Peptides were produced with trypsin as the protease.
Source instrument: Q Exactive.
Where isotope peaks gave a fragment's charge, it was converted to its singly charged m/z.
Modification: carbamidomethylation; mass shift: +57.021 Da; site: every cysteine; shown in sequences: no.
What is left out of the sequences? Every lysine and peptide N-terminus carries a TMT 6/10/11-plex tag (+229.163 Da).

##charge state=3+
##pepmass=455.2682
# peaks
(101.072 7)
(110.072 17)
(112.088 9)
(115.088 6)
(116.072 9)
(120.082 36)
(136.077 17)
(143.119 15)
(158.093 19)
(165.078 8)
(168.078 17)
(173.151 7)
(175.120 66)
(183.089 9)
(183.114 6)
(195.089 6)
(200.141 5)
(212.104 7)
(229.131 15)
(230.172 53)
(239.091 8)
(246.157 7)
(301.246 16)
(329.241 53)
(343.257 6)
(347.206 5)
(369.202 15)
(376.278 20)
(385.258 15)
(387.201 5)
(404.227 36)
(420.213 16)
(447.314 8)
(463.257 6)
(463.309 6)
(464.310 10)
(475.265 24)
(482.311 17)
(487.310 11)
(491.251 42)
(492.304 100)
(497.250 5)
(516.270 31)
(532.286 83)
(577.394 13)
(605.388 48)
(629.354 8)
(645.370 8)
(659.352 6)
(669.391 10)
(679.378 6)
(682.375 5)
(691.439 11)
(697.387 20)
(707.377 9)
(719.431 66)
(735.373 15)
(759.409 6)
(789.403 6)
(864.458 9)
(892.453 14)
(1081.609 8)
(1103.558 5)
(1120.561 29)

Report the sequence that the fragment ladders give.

The precursor has m/z 455.2682 and charge 3+, which gives a neutral mass of 1362.783 Da.

For the y series, read from the C-terminus and start from water plus a proton (19.018):
y1 175.120: +156.102 = R
y2 246.157: +71.037 = A
y3 347.206: +101.049 = T
y4 404.227: +57.021 = G
y5 475.265: +71.038 = A
y6 532.286: +57.021 = G
y7 645.370: +113.084 = L/I
y8 759.409: +114.039 = N
Last y ion to whole peptide (MH+): 604.38 = an open gap

Beginning at a proton (1.007), read the b ions from the N-terminus:
b1 329.241: +328.234 = V with the terminal +229.16
b2 492.304: +163.063 = Y
b3 605.388: +113.084 = L/I
b4 719.431: +114.043 = N

The assignment is VYINIGAGTAR, and calculation gives its mass as 1362.782 Da. Caveat: nothing in these steps tells L from I.

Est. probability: 0.99
Assigned peaks: 112.09 (R-17 immonium), 136.08 (Y immonium), 158.09 (y1-17), 175.12 (y1), 229.13 (y2-17), 230.17 (tag ion), 246.16 (y2), 301.25 (a1), 329.24 (b1), 347.21 (y3), 387.20 (y4-17), 404.23 (y4), 464.31 (a2), 475.27 (y5), 492.30 (b2), 532.29 (y6), 577.39 (a3), 605.39 (b3), 645.37 (y7), 691.44 (a4), 719.43 (b4), 759.41 (y8)